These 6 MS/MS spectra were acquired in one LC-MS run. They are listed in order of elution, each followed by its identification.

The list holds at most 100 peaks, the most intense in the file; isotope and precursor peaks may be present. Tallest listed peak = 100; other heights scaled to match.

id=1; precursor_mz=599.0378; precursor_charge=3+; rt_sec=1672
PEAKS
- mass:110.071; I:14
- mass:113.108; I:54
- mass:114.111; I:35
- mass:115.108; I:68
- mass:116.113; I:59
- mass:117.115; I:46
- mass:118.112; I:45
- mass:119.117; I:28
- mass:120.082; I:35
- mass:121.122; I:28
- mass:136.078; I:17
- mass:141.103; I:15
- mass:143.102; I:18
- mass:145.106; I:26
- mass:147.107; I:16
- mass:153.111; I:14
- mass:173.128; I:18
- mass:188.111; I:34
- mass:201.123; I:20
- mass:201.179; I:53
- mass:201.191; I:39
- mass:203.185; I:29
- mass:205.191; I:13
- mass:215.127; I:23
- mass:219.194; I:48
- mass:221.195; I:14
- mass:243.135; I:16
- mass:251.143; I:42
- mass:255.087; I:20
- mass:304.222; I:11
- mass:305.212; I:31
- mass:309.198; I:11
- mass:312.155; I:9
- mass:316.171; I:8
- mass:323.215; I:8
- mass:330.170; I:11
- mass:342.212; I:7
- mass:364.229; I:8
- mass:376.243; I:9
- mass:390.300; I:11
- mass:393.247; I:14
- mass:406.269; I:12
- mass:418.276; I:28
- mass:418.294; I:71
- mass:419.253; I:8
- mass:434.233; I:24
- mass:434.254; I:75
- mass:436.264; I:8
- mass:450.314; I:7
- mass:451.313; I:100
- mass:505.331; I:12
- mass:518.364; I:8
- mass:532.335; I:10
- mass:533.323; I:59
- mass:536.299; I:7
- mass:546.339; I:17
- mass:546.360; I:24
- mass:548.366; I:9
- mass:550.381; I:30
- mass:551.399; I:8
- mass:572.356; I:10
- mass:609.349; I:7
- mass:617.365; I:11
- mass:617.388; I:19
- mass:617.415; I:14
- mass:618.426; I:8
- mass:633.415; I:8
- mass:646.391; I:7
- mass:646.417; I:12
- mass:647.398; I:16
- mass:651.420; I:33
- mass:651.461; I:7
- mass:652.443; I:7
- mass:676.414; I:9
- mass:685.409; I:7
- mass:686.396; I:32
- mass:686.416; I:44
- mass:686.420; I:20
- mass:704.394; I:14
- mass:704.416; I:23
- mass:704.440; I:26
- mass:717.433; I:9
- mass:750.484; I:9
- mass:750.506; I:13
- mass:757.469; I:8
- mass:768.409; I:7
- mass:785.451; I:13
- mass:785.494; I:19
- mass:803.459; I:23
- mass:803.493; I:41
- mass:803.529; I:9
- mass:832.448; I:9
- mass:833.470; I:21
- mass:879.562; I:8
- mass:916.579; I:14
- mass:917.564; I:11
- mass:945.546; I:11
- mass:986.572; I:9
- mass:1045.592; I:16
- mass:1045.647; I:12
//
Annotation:
451.313,y1 +K(itraq8)
550.381,y2 +V
750.506,y4 +VT
879.562,y5 +E
418.294,b1 +(itraq8)-I
546.360,b2 +Q
617.388,b3 +A
704.416,b4 +S
803.493,b5 +V
916.579,b6 +L
633.415,y3-H2O
686.416,b4-H2O
785.494,b5-H2O
390.300,a1
518.364,a2
305.212,whole tag
113.108,tag reporter
114.111,tag reporter
115.108,tag reporter
116.113,tag reporter
117.115,tag reporter
118.112,tag reporter
119.117,tag reporter
121.122,tag reporter
ID: (itraq8)-IQASVLEVTVK(itraq8)
P(correct): 99%
Monoisotopic mass: 1794.1076 Da
Precursor mass error: -8.9 ppm
Explained intensity: 39%
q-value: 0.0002
From protein: C2 domain-containing protein (Ahy_A06g026665, A0A445CL95)

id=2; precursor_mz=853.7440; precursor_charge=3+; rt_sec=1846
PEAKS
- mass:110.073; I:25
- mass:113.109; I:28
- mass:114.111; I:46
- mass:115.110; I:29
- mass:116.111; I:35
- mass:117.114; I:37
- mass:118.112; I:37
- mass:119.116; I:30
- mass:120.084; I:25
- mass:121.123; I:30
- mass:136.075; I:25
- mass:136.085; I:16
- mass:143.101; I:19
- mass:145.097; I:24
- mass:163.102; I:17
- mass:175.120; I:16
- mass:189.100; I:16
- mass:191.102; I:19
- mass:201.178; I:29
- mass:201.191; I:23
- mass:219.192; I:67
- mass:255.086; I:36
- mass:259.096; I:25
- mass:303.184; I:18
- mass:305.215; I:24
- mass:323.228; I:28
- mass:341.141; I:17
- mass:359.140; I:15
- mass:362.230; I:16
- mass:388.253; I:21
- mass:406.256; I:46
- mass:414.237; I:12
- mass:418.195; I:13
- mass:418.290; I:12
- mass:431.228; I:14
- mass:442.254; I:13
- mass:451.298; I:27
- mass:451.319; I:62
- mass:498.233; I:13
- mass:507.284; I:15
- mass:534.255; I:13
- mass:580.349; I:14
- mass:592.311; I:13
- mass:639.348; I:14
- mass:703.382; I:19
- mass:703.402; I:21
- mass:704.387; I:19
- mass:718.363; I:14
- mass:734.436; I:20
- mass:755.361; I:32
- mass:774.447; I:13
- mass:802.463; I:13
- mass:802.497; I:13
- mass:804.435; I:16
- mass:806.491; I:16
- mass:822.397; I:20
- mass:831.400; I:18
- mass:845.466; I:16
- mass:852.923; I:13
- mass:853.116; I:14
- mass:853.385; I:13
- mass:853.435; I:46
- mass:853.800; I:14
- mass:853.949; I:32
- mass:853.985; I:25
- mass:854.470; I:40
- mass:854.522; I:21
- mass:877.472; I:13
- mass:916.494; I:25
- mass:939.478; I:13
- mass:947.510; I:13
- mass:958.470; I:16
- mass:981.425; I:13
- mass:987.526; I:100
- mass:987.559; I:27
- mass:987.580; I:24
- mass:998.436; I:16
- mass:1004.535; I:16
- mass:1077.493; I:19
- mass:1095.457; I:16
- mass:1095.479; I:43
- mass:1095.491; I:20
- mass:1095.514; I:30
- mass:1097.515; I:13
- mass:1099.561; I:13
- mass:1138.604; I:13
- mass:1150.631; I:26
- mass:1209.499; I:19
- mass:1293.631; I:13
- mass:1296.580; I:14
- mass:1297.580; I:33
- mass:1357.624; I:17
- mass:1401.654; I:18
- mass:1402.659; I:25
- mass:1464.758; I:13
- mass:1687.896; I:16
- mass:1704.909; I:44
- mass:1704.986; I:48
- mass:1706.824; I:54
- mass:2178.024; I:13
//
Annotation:
175.120,y1 +R
189.100,y3++ +AM
755.361,y6 +YTN
998.436,y8 +NE
1095.491,y9 +P
1296.580,y11 +SN
1077.493,y19++
406.256,b1 +(itraq8)-T
703.402,b4 +PAE
802.463,b5 +V
916.494,b6 +N
987.526,b7 +A
1464.758,b11
981.425,y8-NH3
136.075,imm Y
305.215,whole tag
113.109,tag reporter
114.111,tag reporter
115.110,tag reporter
116.111,tag reporter
117.114,tag reporter
118.112,tag reporter
119.116,tag reporter
121.123,tag reporter
ID: (itraq8)-TPAEVNAYLSNPNEYTNAMR
P(correct): 99%
Monoisotopic mass: 2558.2378 Da
Precursor mass error: -10.8 ppm
Explained intensity: 29%
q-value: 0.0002
From protein: E1 ubiquitin-activating enzyme (Ahy_A01g004351, A0A445EVU9)

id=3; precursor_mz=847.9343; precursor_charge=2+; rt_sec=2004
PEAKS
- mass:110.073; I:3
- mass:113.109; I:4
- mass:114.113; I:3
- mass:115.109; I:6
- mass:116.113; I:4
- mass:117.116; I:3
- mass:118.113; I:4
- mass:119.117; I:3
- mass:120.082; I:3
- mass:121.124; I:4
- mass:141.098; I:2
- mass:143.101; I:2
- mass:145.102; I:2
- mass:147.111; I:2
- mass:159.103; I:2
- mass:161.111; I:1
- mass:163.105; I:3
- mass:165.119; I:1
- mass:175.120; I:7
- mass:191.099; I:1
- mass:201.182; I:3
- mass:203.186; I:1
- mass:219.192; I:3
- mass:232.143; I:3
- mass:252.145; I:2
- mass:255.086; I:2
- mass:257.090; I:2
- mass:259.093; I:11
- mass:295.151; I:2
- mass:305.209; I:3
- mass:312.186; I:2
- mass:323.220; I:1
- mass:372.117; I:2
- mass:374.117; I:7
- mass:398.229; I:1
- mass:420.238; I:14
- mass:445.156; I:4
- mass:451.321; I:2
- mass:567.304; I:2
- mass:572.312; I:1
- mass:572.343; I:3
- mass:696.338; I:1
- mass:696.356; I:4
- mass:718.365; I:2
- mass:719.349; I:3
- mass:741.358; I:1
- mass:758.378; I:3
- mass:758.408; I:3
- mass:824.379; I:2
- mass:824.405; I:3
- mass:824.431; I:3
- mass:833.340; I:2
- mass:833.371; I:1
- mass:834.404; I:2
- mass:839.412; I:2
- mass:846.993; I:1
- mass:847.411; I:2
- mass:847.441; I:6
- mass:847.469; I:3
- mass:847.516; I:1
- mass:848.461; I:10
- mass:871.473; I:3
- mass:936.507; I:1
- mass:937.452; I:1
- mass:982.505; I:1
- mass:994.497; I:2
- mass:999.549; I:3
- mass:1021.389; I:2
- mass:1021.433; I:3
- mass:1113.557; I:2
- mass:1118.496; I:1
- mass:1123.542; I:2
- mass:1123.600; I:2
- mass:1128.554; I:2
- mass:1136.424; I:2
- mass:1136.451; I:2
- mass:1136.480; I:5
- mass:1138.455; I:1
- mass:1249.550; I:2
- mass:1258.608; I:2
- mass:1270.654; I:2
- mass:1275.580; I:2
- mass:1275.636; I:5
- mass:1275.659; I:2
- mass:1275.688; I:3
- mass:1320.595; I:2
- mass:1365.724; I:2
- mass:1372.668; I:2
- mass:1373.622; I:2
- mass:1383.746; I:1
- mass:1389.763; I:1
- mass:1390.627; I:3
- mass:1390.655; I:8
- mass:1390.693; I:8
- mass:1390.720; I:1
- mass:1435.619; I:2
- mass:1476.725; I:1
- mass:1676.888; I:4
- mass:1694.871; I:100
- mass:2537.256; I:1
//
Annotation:
175.120,y1 +R
758.408,y6
871.473,y7 +I
999.549,y8 +Q
1128.554,y9 +E
1275.659,y10 +F
420.238,b1 +(itraq8)-D
567.304,b2 +F
696.356,b3 +E
824.405,b4 +Q
994.497,b6 +IG
1123.542,b7 +E
295.151,y2-NH3
741.358,y6-NH3
982.505,y8-NH3
1258.608,y10-NH3
1365.724,b9-H2O
839.412,parent-NH3++
1694.871,parent
110.073,imm H
305.209,whole tag
113.109,tag reporter
114.113,tag reporter
115.109,tag reporter
116.113,tag reporter
117.116,tag reporter
118.113,tag reporter
119.117,tag reporter
ID: (itraq8)-DFEQIGEFLHR
P(correct): 99%
Monoisotopic mass: 1693.8731 Da
Precursor mass error: -11.2 ppm
Explained intensity: 50%
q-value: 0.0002

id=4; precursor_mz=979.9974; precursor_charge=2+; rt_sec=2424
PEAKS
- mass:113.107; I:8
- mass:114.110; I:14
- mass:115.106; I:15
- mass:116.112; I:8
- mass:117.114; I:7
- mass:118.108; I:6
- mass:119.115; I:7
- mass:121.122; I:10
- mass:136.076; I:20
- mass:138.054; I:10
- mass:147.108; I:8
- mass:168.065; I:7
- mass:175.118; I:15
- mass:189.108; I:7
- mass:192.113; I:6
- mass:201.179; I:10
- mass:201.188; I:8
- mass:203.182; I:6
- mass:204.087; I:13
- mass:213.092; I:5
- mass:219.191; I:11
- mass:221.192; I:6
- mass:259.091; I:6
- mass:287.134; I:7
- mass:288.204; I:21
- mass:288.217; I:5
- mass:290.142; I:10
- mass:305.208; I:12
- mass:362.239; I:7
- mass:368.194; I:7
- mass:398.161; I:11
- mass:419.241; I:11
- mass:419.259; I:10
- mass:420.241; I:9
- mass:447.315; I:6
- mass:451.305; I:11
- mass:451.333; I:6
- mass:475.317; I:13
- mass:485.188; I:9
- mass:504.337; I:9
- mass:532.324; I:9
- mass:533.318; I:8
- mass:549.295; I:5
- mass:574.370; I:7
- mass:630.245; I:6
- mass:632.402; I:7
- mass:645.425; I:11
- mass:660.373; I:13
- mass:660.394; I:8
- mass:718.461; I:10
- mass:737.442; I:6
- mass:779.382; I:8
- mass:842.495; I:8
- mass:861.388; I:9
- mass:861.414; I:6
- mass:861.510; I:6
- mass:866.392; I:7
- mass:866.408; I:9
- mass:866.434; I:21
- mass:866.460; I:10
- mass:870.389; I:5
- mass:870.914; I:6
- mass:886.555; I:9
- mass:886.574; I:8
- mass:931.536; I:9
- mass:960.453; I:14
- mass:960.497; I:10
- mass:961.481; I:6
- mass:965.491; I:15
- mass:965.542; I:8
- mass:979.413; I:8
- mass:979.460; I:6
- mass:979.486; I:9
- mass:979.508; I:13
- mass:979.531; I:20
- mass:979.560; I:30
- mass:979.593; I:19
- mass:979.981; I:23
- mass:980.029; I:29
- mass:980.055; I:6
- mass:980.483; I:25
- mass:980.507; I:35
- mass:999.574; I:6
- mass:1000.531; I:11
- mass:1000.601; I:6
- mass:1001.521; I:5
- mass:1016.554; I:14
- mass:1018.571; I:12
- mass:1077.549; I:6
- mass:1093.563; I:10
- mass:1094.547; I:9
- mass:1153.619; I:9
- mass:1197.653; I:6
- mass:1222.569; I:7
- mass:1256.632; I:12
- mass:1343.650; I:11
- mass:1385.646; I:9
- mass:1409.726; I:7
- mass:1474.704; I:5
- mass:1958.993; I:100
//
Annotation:
175.118,y1 +R
290.142,y2 +D
861.414,y7
960.497,y8 +V
1222.569,y10 +FD
1385.646,y11 +Y
362.239,b1 +(itraq8)-G
475.317,b2 +L
737.442,b4 +VY
447.315,a2
136.076,imm Y
113.107,tag reporter
114.110,tag reporter
115.106,tag reporter
116.112,tag reporter
117.114,tag reporter
118.108,tag reporter
119.115,tag reporter
121.122,tag reporter
ID: (itraq8)-GLVYFDVPVYPDDR
P(correct): 90%
Monoisotopic mass: 1958.0092 Da
Precursor mass error: -14.8 ppm
Explained intensity: 16%
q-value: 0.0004

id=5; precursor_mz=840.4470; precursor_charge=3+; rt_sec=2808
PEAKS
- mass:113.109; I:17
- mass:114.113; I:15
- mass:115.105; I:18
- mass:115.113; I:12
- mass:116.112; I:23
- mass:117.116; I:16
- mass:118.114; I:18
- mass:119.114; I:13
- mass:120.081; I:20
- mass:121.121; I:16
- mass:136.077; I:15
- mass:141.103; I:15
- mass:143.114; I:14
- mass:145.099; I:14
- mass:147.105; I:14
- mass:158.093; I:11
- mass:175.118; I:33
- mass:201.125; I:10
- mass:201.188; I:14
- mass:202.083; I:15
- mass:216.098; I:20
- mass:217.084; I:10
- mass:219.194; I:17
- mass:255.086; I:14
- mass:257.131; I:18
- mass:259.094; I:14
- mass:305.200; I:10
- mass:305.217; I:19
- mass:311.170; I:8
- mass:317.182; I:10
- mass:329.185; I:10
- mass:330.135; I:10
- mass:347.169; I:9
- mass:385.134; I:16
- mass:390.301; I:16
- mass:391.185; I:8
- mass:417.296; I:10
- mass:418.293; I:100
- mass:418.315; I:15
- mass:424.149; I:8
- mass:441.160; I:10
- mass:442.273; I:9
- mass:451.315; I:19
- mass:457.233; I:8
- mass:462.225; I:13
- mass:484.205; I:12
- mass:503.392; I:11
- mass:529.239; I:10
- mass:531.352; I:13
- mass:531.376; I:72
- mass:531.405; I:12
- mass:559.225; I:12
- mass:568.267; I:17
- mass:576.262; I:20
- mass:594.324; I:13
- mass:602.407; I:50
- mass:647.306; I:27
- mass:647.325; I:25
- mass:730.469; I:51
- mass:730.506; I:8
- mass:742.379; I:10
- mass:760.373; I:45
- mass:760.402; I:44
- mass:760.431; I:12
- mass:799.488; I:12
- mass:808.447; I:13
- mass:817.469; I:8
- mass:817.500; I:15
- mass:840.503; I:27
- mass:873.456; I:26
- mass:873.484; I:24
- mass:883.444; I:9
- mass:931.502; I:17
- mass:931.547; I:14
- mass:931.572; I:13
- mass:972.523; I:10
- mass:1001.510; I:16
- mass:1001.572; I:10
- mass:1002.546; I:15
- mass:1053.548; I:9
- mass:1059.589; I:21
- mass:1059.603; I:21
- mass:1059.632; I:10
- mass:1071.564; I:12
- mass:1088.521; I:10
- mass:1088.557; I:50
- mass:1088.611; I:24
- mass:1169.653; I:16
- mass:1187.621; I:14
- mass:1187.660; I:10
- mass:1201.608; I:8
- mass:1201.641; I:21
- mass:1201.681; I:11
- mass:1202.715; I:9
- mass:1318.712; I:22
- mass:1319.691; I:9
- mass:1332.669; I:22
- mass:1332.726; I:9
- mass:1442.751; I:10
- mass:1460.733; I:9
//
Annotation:
175.118,y1 +R
391.185,y3 +SE
462.225,y4 +A
576.262,y5 +N
647.306,y6 +A
760.402,y7 +L
873.484,y8 +I
1001.510,y9 +Q
1088.557,y10 +S
1201.641,y11 +L
1332.669,y12 +M
1460.733,y13 +Q
418.293,b1 +(itraq8)-I
531.376,b2 +I
602.407,b3 +A
730.469,b4 +Q
817.500,b5 +S
931.547,b6 +N
1059.603,b7 +Q
1187.660,b8 +Q
1318.712,b9 +M
158.093,y1-NH3
742.379,y7-H2O
1442.751,y13-H2O
799.488,b5-H2O
1169.653,b8-H2O
390.301,a1
330.135,QSN internal
113.109,tag reporter
114.113,tag reporter
115.105,tag reporter
115.113,tag reporter
116.112,tag reporter
117.116,tag reporter
118.114,tag reporter
119.114,tag reporter
121.121,tag reporter
ID: (itraq8)-IIAQSNQQMLSQILANASER
P(correct): 99%
Monoisotopic mass: 2518.3480 Da
Precursor mass error: -11.4 ppm
Explained intensity: 50%
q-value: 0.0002

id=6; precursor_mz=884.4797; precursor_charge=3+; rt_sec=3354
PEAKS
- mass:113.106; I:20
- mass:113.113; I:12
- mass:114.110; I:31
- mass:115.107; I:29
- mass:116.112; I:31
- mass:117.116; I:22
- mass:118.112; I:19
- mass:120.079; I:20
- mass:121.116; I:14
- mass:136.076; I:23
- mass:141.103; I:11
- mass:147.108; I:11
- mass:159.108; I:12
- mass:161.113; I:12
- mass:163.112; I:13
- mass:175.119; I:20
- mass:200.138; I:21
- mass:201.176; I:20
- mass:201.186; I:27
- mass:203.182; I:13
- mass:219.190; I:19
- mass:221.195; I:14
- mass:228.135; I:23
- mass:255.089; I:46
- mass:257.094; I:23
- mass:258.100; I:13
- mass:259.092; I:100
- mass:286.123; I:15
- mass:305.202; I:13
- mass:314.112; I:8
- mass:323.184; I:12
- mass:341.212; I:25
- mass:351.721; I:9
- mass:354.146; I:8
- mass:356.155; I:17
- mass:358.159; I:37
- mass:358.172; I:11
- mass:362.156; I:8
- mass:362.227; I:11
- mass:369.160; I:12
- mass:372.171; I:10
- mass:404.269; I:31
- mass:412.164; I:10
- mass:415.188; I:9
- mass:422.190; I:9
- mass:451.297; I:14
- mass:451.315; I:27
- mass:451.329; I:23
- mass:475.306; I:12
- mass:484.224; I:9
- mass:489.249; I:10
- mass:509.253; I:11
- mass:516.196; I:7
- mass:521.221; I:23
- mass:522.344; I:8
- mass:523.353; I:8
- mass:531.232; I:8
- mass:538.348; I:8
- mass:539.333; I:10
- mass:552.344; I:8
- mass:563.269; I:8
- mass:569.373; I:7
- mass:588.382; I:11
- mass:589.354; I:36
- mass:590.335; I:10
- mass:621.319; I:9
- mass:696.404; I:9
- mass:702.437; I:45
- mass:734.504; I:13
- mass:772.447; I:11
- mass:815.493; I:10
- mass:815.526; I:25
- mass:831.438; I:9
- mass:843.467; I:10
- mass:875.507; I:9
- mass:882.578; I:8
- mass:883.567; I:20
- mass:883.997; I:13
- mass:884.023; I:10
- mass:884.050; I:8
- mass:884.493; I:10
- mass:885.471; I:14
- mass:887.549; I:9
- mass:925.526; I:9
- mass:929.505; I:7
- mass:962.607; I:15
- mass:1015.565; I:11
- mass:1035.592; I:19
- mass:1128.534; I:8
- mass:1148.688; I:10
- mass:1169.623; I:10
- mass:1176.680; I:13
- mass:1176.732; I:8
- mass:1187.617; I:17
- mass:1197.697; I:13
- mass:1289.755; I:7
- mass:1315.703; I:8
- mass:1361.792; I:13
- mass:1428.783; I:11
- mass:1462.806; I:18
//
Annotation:
451.315,y1 +K(itraq8)
522.344,y2 +A
772.447,y4 +SY
404.269,b1 +(itraq8)-V
475.306,b2 +A
589.354,b3 +N
702.437,b4 +I
815.526,b5 +I
962.607,b6 +F
1176.680,b8 +VD
1289.755,b9 +L
1148.688,a8
884.493,parent+++
136.076,imm Y
113.106,tag reporter
113.113,tag reporter
114.110,tag reporter
115.107,tag reporter
116.112,tag reporter
117.116,tag reporter
118.112,tag reporter
121.116,tag reporter
ID: (itraq8)-VANIIFVDLPMGTGFSYAK(itraq8)
P(correct): 99%
Monoisotopic mass: 2650.4654 Da
Precursor mass error: -18.1 ppm
Explained intensity: 29%
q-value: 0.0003

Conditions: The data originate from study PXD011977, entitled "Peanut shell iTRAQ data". Biological source: Arachis hypogaea. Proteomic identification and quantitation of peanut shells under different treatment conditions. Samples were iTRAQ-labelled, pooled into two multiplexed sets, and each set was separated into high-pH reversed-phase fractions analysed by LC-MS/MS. Recorded for this sample: run type: fraction series; material: shell; extract: high-pH reversed-phase peptide fraction; itraq channels: mixed treatment conditions. Proteins were digested with trypsin. Mass spectrometer: TripleTOF 5600.